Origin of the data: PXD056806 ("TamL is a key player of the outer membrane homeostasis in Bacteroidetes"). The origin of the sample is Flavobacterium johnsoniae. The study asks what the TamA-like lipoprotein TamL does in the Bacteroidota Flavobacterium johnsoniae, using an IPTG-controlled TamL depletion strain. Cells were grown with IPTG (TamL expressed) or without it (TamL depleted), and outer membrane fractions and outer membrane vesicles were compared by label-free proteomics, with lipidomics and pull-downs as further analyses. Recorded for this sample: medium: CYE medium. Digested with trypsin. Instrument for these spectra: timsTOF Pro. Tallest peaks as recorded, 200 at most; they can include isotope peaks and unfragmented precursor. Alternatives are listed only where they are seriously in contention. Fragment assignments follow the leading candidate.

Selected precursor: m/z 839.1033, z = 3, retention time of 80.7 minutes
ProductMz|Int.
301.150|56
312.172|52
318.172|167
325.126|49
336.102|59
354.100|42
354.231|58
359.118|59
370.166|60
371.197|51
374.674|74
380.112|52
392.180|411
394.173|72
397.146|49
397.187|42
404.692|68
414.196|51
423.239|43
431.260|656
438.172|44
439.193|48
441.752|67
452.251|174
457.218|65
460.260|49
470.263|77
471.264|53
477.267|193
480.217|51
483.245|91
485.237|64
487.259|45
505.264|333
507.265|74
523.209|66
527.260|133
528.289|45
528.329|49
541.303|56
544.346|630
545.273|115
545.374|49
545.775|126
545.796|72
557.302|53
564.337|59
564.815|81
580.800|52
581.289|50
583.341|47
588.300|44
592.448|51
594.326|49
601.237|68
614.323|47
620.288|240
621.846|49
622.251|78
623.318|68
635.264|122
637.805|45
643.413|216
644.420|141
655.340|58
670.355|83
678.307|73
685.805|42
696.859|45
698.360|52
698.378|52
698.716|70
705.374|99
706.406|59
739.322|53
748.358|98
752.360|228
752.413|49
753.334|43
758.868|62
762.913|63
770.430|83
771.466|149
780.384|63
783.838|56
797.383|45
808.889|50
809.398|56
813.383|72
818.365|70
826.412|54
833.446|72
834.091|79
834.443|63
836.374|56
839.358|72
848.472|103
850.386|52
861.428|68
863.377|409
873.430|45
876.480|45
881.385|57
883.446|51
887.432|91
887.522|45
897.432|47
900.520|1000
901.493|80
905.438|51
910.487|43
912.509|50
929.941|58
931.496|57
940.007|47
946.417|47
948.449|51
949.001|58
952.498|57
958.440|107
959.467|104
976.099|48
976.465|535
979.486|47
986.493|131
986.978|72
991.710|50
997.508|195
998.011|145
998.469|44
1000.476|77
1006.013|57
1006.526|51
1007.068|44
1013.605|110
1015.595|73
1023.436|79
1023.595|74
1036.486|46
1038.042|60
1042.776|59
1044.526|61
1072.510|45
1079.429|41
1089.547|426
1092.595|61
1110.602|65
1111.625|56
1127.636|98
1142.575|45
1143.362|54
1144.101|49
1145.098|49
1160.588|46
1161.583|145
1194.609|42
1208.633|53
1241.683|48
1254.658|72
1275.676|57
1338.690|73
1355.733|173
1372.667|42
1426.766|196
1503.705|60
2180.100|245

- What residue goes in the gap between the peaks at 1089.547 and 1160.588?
  Observed 71.041, residue mass 71.037, matched to alanine (A).

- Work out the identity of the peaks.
  318.17: y3; 431.26: y4; 544.35: y5; 643.41: y6; 771.47: y7; 900.52: y8; 1013.61: y9; 1127.64: y10; 1241.68: y11; 1355.73: y12; 1426.77: y13; 770.43: y14²⁺; 1006.01: y19²⁺; 1144.10: y21²⁺; 392.18: b3; 505.26: b4; 620.29: b5; 748.36: b7; 863.38: b8; 976.47: b9; 1089.55: b10; 1160.59: b11; 301.15: y3-NH3; 441.75: y8-H2O²⁺; 1110.60: y10-NH3; 1338.69: y12-NH3; 705.37: y13-NH3²⁺; 940.01: y18-NH3²⁺; 997.51: y19-NH3²⁺; 487.26: b4-H2O; 958.44: b9-H2O; 1142.58: b11-H2O; 2180.10: b20-H2O; 477.27: a4; 833.45: parent-NH3³⁺; 359.12: internal-DGAD; 470.26: internal-IEQV; 485.24: internal-NIEQ; 644.42: y6 isotope; 998.01: y19-NH3²⁺ isotope

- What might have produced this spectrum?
  IDYIDGADILANNNIEQVILNGK, probability 99%

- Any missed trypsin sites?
  Missed cleavages: none.

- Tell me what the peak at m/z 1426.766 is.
  You are looking at y13 at m/z 1426.766, which corresponds to the last 13 residues (ANNNIEQVILNGK), charge 1+.

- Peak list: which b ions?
  b3, b4, b5, b7, b8, b9, b10 and b11.

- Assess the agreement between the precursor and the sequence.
  The computed m/z is 839.1061; the error is therefore -3.4 ppm.